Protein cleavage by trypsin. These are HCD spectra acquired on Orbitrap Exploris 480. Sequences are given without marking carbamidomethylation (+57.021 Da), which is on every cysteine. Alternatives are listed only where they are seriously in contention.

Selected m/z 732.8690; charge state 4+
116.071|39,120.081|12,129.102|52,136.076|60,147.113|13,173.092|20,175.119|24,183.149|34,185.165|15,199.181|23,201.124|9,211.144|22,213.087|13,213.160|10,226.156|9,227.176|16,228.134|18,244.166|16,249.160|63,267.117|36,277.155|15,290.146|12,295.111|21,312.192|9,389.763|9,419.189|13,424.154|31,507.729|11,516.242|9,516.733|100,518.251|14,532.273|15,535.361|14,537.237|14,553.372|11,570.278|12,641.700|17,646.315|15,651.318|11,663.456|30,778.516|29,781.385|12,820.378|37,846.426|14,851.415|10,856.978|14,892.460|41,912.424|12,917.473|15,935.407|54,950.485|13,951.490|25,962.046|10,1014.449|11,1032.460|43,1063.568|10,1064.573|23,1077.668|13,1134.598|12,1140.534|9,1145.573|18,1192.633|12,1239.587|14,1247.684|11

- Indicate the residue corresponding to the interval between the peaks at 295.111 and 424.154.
  The observed gap, 129.043, agrees with the residue mass of glutamate (E), 129.043.

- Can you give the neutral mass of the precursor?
  Mass (neutral) 2927.447 Da, computed as (m/z − 1.00728) × 4.

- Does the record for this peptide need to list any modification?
  Yes. Present: deamidation on N18.

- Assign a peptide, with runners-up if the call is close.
  MYELLAEHKPMIVLDIPN[Deamidated]SSNLEDR, probability 99%

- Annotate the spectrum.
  {"516.733": "y9++", "136.076": "imm. Y", "935.407": "y8", "1032.460": "y9", "892.460": "b15++", "820.378": "y7", "267.117": "a2", "424.154": "b3", "175.119": "y1", "295.111": "b2", "532.273": "y4", "646.315": "y5", "537.237": "b4", "419.189": "y3", "290.146": "y2", "507.729": "y9-H2O++", "1014.449": "y9-H2O"}

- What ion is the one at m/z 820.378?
  The peak at m/z 820.378 comes from y7, that is, the last 7 residues (SSNLEDR), charge 1+.

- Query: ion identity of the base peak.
  m/z 516.733 is y9++: the last 9 residues (PNSSNLEDR), charge 2+.

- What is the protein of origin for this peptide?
  2-hydroxyacyl-CoA dehydratase (GQ588_12615, A0A857DJ96), residues 109 to 133.